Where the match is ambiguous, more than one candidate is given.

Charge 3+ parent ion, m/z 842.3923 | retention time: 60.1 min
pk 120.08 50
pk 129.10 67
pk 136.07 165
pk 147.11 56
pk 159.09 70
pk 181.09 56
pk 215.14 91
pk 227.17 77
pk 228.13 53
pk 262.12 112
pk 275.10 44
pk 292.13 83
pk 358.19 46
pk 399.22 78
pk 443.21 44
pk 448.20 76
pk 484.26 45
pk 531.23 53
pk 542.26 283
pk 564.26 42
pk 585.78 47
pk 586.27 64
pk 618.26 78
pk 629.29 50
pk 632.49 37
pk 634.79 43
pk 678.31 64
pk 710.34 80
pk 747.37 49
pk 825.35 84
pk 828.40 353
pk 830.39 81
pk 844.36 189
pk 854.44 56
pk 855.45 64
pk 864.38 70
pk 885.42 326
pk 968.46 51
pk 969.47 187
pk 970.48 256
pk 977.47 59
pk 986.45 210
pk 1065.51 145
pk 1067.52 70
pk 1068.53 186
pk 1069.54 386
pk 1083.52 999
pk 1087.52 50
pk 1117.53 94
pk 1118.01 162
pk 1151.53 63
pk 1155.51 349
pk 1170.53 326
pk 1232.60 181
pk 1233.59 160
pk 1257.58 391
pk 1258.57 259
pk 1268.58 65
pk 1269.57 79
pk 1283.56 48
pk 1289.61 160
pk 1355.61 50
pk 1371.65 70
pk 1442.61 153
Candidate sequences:
1. YQKEEFC(+57.02)GLLSSPTGPLSSC(+57.02)HK - 99%
Modifications: carbamidomethylation on C7 and carbamidomethylation on C20 | Chemical formula: C109H169N29O36S2 | Mass error: -7.0 ppm | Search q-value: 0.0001 | Protein: IgGFc-binding protein (FCGBP, Q9Y6R7) | Species: Homo sapiens | Neutral mass: 2524.155 Da | Residues whose order the peaks leave open: Y1-Q2, K3-E5, F6-L9, P16-L17, S19-H21
Peaks accounted for: 147.11 y1; 531.23 y4; 618.26 y5; 828.40 y7; 885.42 y8; 443.21 y8^2+; 986.45 y9; 1083.52 y10; 542.26 y10^2+; 1170.53 y11; 585.78 y11^2+; 1257.58 y12; 629.29 y12^2+; 1117.53 y20^2+; 292.13 b2; 678.31 b5; 1155.51 b9; 1268.58 b10; 634.79 b10^2+; 1355.61 b11; 129.10 y1-18; 968.46 y9-18; 1065.51 y10-18; 275.10 b2-17; 227.17 internal LL; 120.08 imm. F; 136.07 imm. Y; 586.27 y11^2+ isotope

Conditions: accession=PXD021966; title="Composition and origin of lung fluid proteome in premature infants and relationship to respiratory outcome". Derived from Homo sapiens. Experimental condition: material: tracheal aspirate; clinical group: intubated premature infant with lung injury. Proteins were cut into peptides with trypsin. Data were collected with HCD fragmentation on Q Exactive.